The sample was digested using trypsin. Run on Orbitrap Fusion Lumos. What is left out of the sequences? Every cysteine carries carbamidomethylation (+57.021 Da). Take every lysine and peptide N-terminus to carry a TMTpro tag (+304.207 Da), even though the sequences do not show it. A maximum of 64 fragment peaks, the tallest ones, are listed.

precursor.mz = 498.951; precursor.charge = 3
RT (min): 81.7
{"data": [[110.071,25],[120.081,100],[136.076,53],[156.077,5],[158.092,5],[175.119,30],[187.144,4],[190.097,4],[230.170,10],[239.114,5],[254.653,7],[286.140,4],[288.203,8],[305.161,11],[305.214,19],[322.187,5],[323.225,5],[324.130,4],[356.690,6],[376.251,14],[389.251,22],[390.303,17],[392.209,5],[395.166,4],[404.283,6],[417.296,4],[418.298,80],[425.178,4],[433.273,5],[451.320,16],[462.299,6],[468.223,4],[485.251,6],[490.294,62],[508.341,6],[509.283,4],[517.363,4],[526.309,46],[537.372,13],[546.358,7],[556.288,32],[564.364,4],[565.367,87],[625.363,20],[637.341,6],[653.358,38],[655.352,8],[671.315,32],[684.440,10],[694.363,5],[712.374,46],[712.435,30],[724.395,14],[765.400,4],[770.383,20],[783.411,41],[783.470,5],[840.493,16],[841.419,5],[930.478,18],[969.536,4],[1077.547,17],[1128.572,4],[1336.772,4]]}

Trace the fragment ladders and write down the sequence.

The precursor, m/z 498.951 with charge state 3+, has neutral mass 1493.831 Da.

We read the y series from the C-terminus, starting from water plus a proton (19.018):
y1 175.119: +156.101 = R
y2 288.203: +113.084 = L/I
y3 389.251: +101.048 = T
y4 526.309: +137.058 = H
y5 655.352: +129.043 = E
y6 712.374: +57.022 = G
y7 783.411: +71.037 = A
y8 930.478: +147.067 = F
y9 1077.547: +147.069 = F
Subtracting the last y ion from MH+: 417.29 = L/I with the terminal +304.21

Reading the b ions from the N-terminus, with a proton (1.007) as the start:
b1 418.298: +417.291 = L/I with the terminal +304.21
b2 565.367: +147.069 = F
b3 712.435: +147.068 = F
b4 783.470: +71.035 = A
b5 840.493: +57.023 = G
b6 969.536: +129.043 = E

The peptide comes out as LFFAGEHTIR, calculated mass 1493.832 Da. The masses do not tell L from I, so that choice is not read from the ladders.

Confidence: 0.99
Fragment matches:
175.119	y1
288.203	y2
389.251	y3
526.309	y4
655.352	y5
712.374	y6
356.690	y6++
783.411	y7
392.209	y7++
930.478	y8
1077.547	y9
418.298	b1
565.367	b2
712.435	b3
783.470	b4
840.493	b5
969.536	b6
158.092	y1-NH3
509.283	y4-NH3
254.653	y4-H2O++
637.341	y5-H2O
694.363	y6-H2O
765.400	y7-H2O
390.303	a1
537.372	a2
684.440	a3
239.114	internal HT
324.130	internal GEH
395.166	internal AGEH
425.178	internal GEHT
110.071	immonium H
120.081	immonium F
305.214	cleaved tag